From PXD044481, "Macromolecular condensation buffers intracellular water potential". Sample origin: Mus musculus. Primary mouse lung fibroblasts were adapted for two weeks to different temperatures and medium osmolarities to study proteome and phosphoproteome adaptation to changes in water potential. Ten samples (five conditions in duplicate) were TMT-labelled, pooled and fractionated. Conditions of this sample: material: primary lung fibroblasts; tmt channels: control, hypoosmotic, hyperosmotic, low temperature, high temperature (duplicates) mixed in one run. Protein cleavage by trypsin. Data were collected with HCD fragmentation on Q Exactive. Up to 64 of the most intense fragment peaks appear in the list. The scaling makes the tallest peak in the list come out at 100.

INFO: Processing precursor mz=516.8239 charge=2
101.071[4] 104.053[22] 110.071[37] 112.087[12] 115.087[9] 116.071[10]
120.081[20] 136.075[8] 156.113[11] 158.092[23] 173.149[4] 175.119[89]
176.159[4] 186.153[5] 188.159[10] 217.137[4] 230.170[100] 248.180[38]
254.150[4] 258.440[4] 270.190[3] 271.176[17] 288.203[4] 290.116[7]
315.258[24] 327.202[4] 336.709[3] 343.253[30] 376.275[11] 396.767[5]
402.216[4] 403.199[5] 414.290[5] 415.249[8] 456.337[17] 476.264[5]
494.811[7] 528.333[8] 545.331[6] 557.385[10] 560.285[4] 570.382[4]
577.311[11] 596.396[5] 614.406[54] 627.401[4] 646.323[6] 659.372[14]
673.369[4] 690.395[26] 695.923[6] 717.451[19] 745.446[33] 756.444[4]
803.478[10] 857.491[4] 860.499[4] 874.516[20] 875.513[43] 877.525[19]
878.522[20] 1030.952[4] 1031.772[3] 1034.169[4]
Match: (+229.16)-ILTGMLR - uncertain; alternatively (+229.16)-LITGMLR - uncertain
I/L variants: identical fragment masses.
Neutral mass: 1031.633 Da
Fragment matches, taking the likeliest candidate: {"104.053": "immonium M", "112.087": "immonium R-NH3", "158.092": "y1-NH3", "175.119": "y1", "230.170": "tag ion", "270.190": "y2-H2O", "271.176": "y2-NH3", "288.203": "y2", "290.116": "internal-TGM", "315.258": "a1", "343.253": "b1", "402.216": "y3-NH3", "403.199": "internal-LTGM", "456.337": "b2", "476.264": "y4", "557.385": "b3", "560.285": "y5-NH3", "577.311": "y5", "596.396": "b4-H2O", "614.406": "b4", "673.369": "y6-NH3", "690.395": "y6", "717.451": "a5", "745.446": "b5"}